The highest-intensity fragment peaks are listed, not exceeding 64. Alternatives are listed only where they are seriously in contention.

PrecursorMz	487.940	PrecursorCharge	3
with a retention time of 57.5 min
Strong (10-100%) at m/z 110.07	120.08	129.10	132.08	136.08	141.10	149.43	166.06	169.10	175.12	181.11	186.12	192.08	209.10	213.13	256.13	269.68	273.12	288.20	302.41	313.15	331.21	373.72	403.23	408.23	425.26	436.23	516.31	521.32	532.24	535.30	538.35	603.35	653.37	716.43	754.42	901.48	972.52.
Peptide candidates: {"GVSAFGQVISLDLR": 0.99}
Mods: none
Share of listed intensity explained: 29%
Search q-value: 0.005
Source protein: tRNA pseudouridine(38/39) synthase (PUS3, Q9BZE2)
Neutral mass: 1460.798 Da
Residues the ladder does not order: G1-V8
Peak identities: 175.12 y1; 288.20 y2; 403.23 y3; 516.31 y4; 603.35 y5; 716.43 y6; 129.10 a2; 120.08 F immonium

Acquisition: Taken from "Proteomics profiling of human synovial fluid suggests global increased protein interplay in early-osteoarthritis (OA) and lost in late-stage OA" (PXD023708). The sample was sourced from Homo sapiens. Experimental condition: material: synovial fluid; clinical group: knee osteoarthritis. Digested with trypsin. Instrument: Q Exactive HF-X (fragmentation by HCD).